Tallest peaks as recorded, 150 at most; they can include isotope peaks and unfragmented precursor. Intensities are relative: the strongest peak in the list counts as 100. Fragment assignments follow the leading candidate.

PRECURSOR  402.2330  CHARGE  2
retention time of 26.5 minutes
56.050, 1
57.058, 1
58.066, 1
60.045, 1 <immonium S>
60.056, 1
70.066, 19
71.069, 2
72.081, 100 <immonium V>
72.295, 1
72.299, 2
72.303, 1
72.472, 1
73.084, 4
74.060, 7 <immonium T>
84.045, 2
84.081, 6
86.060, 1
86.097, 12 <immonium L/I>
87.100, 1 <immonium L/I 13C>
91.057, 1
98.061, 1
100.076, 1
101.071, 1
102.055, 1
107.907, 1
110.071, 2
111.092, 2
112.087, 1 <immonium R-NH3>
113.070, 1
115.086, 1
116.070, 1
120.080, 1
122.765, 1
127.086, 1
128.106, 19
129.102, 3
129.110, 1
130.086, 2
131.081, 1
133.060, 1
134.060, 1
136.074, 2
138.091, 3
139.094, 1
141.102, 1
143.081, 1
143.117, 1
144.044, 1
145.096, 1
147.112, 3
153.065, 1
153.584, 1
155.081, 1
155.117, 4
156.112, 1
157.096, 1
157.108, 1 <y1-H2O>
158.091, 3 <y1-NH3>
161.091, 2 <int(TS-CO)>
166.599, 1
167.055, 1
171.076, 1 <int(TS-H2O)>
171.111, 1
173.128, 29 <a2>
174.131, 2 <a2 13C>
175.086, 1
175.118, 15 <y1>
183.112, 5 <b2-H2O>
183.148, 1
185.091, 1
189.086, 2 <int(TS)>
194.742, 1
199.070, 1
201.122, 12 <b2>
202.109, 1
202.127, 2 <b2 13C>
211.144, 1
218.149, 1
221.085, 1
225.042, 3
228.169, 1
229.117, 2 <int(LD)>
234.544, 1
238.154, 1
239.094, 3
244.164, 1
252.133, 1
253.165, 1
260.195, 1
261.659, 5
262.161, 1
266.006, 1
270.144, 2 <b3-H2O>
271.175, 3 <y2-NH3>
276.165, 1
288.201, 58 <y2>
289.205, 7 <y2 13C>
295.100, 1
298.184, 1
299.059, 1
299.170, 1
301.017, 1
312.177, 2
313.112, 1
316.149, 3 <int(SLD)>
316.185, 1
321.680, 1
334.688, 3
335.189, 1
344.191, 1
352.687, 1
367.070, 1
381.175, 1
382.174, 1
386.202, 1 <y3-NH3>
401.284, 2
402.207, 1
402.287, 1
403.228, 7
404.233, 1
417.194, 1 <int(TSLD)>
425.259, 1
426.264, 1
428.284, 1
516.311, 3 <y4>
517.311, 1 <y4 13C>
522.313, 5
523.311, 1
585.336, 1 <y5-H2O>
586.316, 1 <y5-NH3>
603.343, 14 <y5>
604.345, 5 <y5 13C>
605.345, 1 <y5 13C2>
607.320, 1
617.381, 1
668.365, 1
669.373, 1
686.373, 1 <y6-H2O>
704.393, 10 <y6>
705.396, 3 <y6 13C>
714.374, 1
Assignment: VTSLDIR
Certainty: very strong, 98%
Modifications: none
Molecular formula: C34H62N10O12
Error: -4.3 ppm
Intensity explained: 65%
Bonds covered: 5 of 6
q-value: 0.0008
From protein: Outer membrane protein assembly factor BamA (NITMOv2_3540, A0A0K2GH52)
Protein positions: 44-50
Protein's organism: Nitrospira moscoviensis
Precursor neutral mass: 802.451 Da
Order not fixed by the main ion series: L4-D5

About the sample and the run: Organism: Nitrospira moscoviensis. Experimental condition: run type: fraction series; strain: M-1; genome: NZ_CP011801.1; material: cells; medium: NOB mineral salts medium with nitrite; setting: membrane bioreactor, steady state; extract: soluble protein fraction, high pH reversed-phase fractionated; fraction: high pH fraction 3. The protein sample was treated with trypsin for digestion. What were the spectra measured on? Q Exactive.